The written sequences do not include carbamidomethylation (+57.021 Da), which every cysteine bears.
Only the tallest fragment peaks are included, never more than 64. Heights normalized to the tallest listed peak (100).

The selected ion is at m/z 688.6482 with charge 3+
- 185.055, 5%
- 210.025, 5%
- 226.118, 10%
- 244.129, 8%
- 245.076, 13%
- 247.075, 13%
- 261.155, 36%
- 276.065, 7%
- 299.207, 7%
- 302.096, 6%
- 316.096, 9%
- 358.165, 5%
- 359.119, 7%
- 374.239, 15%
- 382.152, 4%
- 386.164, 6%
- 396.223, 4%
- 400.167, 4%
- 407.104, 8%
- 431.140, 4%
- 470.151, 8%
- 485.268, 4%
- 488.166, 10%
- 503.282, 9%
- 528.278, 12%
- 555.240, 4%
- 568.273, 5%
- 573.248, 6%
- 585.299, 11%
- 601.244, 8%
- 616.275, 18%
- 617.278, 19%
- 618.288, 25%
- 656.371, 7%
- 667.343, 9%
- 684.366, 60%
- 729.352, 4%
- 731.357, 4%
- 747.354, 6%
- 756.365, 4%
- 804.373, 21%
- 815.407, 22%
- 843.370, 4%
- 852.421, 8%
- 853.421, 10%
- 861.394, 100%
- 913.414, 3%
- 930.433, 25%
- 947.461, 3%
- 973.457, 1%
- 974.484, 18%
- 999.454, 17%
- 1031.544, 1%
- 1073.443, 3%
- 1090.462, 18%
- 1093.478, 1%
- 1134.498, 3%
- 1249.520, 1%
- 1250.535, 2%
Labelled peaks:
y2	261.155
y3	374.239
y4	503.282
y6	747.354
y7	804.373
y8	861.394
y9	974.484
y10	1134.498
b3	299.207
b5	528.278
b6	585.299
b7	684.366
b8	815.407
b9	930.433
b10	1090.462
y2-NH3	244.129
y4-H2O	485.268
b4-NH3	396.223
b6-NH3	568.273
b7-NH3	667.343
b9-NH3	913.414
b10-NH3	1073.443
a7	656.371
internal ED	245.076
internal MD	247.075
internal DC	276.065
internal GED	302.096
internal GGED	359.119
internal VNDG	386.164
internal MDC	407.104
internal GEDE	431.140
Matches:
* KAVNDGVMDCLGGEDEINK (99%)
Calculated monoisotopic mass: 2062.9300 Da
Mass error: -3.5 ppm
Bond coverage: 13 of 18
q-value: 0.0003
Taxon: Salmo salar

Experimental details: The biological material was derived from Salmo salar. Sample conditions: material: blood plasma. Digestion was done with trypsin. The spectra were recorded on Q Exactive.